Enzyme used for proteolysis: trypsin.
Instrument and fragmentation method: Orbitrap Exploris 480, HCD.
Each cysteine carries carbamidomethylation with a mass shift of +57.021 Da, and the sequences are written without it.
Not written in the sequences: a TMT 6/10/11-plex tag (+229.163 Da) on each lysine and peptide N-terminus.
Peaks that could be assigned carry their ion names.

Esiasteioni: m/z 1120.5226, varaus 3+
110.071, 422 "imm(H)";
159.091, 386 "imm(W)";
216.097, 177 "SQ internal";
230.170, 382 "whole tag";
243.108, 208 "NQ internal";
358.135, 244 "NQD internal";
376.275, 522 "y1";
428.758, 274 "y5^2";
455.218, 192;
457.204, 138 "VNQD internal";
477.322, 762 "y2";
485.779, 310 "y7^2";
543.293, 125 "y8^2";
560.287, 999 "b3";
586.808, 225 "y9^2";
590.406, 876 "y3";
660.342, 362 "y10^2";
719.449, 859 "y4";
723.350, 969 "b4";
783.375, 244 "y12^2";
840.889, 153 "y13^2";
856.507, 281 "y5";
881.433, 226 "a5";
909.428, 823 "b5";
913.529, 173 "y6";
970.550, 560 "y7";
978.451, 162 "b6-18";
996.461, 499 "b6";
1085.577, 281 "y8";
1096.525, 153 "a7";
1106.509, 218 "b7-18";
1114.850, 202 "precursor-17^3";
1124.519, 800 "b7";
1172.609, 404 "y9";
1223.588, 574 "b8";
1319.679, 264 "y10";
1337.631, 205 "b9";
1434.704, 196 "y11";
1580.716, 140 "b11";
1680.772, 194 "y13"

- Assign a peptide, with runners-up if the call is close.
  {"SQDYWSQVNQDVDMDFSDGGHELTK": "firm, 99%"}

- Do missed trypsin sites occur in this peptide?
  No, none.

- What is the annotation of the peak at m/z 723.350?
  The identity of the m/z 723.350 peak is b4: the first 4 residues (SQDY), charge 1+.

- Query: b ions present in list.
  b3, b4, b5, b6, b7, b8, b9 and b11.

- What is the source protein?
  TetR/AcrR family transcriptional regulator (EU348_21140, A0A411DT59, Chryseobacterium indologenes), residues 69 to 93.